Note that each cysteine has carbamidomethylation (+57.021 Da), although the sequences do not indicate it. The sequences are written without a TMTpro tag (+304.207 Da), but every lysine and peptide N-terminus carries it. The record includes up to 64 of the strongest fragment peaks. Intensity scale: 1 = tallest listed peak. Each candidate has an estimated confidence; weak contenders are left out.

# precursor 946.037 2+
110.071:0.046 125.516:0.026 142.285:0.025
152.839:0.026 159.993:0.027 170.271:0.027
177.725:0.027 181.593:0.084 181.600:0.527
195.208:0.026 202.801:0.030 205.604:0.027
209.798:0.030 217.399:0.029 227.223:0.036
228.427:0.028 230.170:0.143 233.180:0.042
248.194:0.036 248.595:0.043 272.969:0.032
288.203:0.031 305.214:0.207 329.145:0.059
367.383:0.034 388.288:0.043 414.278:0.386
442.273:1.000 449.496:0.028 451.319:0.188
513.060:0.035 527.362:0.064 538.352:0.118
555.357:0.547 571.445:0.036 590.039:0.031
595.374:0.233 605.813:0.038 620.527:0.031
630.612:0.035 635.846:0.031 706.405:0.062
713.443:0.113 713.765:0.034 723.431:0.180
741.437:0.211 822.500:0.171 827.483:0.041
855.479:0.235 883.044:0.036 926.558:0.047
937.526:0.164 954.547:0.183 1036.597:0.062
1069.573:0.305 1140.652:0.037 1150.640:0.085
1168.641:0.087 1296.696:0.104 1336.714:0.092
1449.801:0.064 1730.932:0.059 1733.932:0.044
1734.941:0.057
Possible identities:
1) HLWNVDVQGSK (99%)
Chemical formula: C73[13C]14H137N19[15N]4O23; Calculated mass: 1890.0609 Da; Intensity explained: 73%; Cleavages seen: 10 of 10; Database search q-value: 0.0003; Source protein: Argininosuccinate lyase (Asl, Q91YI0); Position in protein: 33-43; Taxon: Mus musculus; Measured neutral mass: 1890.059 Da
Peak assignments:
110.071:0.046(immonium H) 125.516:0.026(unassigned) 142.285:0.025(unassigned)
152.839:0.026(unassigned) 159.993:0.027(unassigned) 170.271:0.027(unassigned)
177.725:0.027(unassigned) 181.593:0.084(unassigned) 181.600:0.527(unassigned)
195.208:0.026(unassigned) 202.801:0.030(unassigned) 205.604:0.027(unassigned)
209.798:0.030(unassigned) 217.399:0.029(unassigned) 227.223:0.036(unassigned)
228.427:0.028(unassigned) 230.170:0.143(unassigned) 233.180:0.042(unassigned)
248.194:0.036(unassigned) 248.595:0.043(unassigned) 272.969:0.032(unassigned)
288.203:0.031(unassigned) 305.214:0.207(intact tag) 329.145:0.059(NVD internal)
367.383:0.034(unassigned) 388.288:0.043(unassigned) 414.278:0.386(a1)
442.273:1.000(b1) 449.496:0.028(unassigned) 451.319:0.188(y1)
513.060:0.035(unassigned) 527.362:0.064(a2) 538.352:0.118(y2)
555.357:0.547(b2) 571.445:0.036(unassigned) 590.039:0.031(unassigned)
595.374:0.233(y3) 605.813:0.038(unassigned) 620.527:0.031(unassigned)
630.612:0.035(unassigned) 635.846:0.031(unassigned) 706.405:0.062(y4-NH3)
713.443:0.113(a3) 713.765:0.034(unassigned) 723.431:0.180(y4)
741.437:0.211(b3) 822.500:0.171(y5) 827.483:0.041(a4)
855.479:0.235(b4) 883.044:0.036(unassigned) 926.558:0.047(a5)
937.526:0.164(y6) 954.547:0.183(b5) 1036.597:0.062(y7)
1069.573:0.305(b6) 1140.652:0.037(a7) 1150.640:0.085(y8)
1168.641:0.087(b7) 1296.696:0.104(b8) 1336.714:0.092(y9)
1449.801:0.064(y10) 1730.932:0.059(unassigned) 1733.932:0.044(unassigned)
1734.941:0.057(unassigned)

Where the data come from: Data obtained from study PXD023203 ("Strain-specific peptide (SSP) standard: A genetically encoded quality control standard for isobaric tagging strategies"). The sample under study is from Mus musculus. Digestion: trypsin. Recorded with HCD fragmentation (instrument: Orbitrap Eclipse).